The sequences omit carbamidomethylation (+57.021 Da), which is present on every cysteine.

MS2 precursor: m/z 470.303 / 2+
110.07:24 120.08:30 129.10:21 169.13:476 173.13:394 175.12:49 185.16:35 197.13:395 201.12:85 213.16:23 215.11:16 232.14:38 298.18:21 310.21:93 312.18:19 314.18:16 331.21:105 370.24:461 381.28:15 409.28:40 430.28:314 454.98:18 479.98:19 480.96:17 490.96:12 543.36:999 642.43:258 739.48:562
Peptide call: SLPVIVVGR - 99%
Chemical formula: C43H78N12O11; Matched intensity: 96%; Source protein: Lysophospholipid acyltransferase LPCAT4 (LPCAT4, Q643R3); Precursor neutral mass: 938.591 Da
Fragment matches:
169.13: int PV-CO
173.13: a2
175.12: y1
185.16: int VI-CO
197.13: int PV
201.12: b2
213.16: int VI
215.11: y2-NH3
232.14: y2
298.18: b3
310.21: int LPV
314.18: y3-NH3
331.21: y3
370.24: y7++
409.28: int PVIV
430.28: y4
543.36: y5
642.43: y6
739.48: y7

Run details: Source species: Homo sapiens. For these spectra the fragmentation method was HCD.